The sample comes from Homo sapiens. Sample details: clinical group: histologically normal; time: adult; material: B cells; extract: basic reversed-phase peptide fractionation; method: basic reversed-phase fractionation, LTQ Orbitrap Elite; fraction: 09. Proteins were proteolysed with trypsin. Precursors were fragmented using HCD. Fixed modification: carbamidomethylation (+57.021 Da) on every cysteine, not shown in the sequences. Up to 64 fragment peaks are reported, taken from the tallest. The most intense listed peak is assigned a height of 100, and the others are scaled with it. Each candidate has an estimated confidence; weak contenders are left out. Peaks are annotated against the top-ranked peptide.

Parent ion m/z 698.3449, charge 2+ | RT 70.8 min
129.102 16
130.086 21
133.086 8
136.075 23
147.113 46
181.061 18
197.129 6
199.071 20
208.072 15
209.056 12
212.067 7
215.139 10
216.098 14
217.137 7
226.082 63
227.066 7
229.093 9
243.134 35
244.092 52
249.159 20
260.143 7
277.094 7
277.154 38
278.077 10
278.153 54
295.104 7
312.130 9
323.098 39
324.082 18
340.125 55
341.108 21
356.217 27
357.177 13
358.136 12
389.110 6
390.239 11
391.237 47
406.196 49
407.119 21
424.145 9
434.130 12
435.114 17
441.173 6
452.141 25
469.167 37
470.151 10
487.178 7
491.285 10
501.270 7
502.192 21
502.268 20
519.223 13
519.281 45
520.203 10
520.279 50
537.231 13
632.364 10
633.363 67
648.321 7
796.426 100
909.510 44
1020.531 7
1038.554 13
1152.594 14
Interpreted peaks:
147.113 y1 +K
278.153 y2 +M
391.237 y3 +L
520.279 y4 +E
633.363 y5 +L
796.426 y6 +Y
909.510 y7 +L
1038.554 y8 +E
1152.594 y9 +N
244.092 b2 +EN
358.136 b3 +N
487.178 b4 +E
129.102 y1-H2O
130.086 y1-NH3
260.143 y2-H2O
502.268 y4-H2O
226.082 b2-H2O
227.066 b2-NH3
340.125 b3-H2O
341.108 b3-NH3
469.167 b4-H2O
470.151 b4-NH3
216.098 a2
215.139 internal-EL-CO
229.093 internal-NN
243.134 internal-EL
249.159 internal-LY-CO
277.154 internal-LY
356.217 internal-LEL
357.177 internal-NEL
390.239 internal-LYL
406.196 internal-ELY
519.281 internal-ELYL
136.075 imm. Y
Shortlist: {"ENNELYLELMK": "99%"}
Modified residues: none
Matched intensity: 74%
Cleavages seen: 9 of 10
Protein's organism: Homo sapiens
Neutral mass: 1394.675 Da